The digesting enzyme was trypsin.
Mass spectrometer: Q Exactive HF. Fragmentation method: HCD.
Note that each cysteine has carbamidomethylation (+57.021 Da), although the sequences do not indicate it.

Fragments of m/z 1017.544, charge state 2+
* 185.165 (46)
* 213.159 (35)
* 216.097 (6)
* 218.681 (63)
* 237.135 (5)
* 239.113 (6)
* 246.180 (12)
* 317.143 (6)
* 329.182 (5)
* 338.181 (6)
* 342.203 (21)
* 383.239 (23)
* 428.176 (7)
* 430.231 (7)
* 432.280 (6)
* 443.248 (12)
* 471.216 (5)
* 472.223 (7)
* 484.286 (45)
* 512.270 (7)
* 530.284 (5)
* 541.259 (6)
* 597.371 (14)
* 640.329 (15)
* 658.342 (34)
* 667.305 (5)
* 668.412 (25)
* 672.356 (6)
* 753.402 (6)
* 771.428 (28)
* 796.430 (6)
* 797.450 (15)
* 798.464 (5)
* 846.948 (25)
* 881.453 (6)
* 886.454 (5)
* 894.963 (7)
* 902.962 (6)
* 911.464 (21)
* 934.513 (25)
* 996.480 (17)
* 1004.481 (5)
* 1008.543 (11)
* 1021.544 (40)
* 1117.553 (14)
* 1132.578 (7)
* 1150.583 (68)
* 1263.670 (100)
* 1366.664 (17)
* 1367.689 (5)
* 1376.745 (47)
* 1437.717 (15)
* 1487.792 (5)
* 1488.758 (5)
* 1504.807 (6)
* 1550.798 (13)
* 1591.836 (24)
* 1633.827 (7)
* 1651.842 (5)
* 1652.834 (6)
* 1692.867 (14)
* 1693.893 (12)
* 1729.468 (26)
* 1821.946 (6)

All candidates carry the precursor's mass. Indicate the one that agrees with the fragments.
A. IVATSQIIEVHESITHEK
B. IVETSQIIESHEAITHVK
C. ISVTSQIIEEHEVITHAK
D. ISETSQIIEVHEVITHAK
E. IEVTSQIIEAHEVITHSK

B, IVETSQIIESHEAITHVK.

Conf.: 0.99
Identified fragments:
* 185.165 = a2
* 213.159 = b2
* 216.097 = SQ internal
* 237.135 = HV internal
* 239.113 = TH internal
* 246.180 = y2
* 317.143 = TSQ internal
* 329.182 = SQI internal
* 338.181 = THV internal
* 342.203 = b3
* 383.239 = y3
* 430.231 = TSQI internal
* 443.248 = b4
* 484.286 = y4
* 512.270 = b5-H2O
* 530.284 = b5
* 597.371 = y5
* 640.329 = b6-H2O
* 658.342 = b6
* 668.412 = y6
* 753.402 = b7-H2O
* 771.428 = b7
* 796.430 = y14²⁺
* 797.450 = y7
* 846.948 = y15²⁺
* 886.454 = b16-NH3²⁺
* 894.963 = b16²⁺
* 902.962 = y16-NH3²⁺
* 911.464 = y16²⁺
* 934.513 = y8
* 1008.543 = p-H2O²⁺
* 1021.544 = y9
* 1132.578 = y10-H2O
* 1150.583 = y10
* 1263.670 = y11
* 1366.664 = b12
* 1376.745 = y12
* 1437.717 = b13
* 1487.792 = y13-NH3
* 1504.807 = y13
* 1550.798 = b14
* 1591.836 = y14
* 1633.827 = b15-H2O
* 1651.842 = b15
* 1652.834 = b15 isotope
* 1692.867 = y15
* 1821.946 = y16